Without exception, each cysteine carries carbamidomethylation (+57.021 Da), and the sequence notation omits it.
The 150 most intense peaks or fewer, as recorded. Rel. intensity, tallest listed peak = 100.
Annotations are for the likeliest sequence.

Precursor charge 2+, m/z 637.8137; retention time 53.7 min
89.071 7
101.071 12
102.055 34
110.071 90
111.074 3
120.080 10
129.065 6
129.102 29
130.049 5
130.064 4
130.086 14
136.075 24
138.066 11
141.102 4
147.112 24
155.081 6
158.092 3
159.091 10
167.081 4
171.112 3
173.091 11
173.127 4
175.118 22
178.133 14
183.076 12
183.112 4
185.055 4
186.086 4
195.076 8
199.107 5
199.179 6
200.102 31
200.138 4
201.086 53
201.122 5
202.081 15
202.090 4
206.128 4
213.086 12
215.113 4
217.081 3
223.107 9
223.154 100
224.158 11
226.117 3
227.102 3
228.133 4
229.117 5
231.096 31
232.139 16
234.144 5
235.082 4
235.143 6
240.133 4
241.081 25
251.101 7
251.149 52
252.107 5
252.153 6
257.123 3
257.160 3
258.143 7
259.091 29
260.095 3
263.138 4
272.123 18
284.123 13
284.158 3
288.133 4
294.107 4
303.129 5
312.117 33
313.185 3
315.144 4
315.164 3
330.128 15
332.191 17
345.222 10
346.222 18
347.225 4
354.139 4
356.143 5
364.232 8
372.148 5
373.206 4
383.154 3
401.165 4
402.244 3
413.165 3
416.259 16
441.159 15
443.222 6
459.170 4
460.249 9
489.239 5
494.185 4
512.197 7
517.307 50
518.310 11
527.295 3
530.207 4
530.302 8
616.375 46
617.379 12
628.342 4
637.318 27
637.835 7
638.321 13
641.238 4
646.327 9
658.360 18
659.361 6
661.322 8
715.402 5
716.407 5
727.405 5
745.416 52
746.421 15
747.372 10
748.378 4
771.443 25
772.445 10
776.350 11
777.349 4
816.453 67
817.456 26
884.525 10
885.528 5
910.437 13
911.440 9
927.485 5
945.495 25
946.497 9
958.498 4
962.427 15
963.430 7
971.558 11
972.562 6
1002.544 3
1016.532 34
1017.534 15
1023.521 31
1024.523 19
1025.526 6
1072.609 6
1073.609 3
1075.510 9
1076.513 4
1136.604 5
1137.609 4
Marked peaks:
102.055,a1
158.092,y1-17
175.118,y1
215.113,y2-17
231.096,a2
232.139,y2
241.081,b2-18
259.091,b2
260.095,b2 isotope
272.123,internal AEA
312.117,b3-18
330.128,b3
345.222,y3
401.165,internal EAEA
416.259,y4
441.159,b4-18
459.170,b4
512.197,b5-18
517.307,y5
518.310,y5 isotope
530.207,b5
616.375,y6
617.379,y6 isotope
641.238,b6-18
727.405,y7-18
745.416,y7
746.421,y7 isotope
816.453,y8
817.456,y8 isotope
927.485,y9-18
945.495,y9
946.497,y9 isotope
1016.532,y10
1017.534,y10 isotope
Plausible peptides: {"EEAEAEVTALGR": "confident, 99%"}
Modified residues: none; Formula: C52H87N15O22; Protein match: Tropomyosin alpha-3 chain-like (LOC115581997, A0A671UX99); Taxon: Sparus aurata; Observed mass: 1273.613 Da; Order taken from the database: none
Further peaks fit a co-eluting peptide: HIIYTWQGQK, 2+, precursor 637.34. Ions: y1 147.112, b2 251.149, y3 332.191, b3 364.232, y4 460.249, b4 527.295, b5 628.342, y5 646.327, y6 747.372, y7 910.437, y8 1023.521, y9 1136.604

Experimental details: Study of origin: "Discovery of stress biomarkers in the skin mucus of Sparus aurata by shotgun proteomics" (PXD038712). Source species: Sparus aurata. Experimental condition: material: skin mucus; treatment: hypoxia. The protein sample was treated with trypsin for digestion. Instrument: Q Exactive.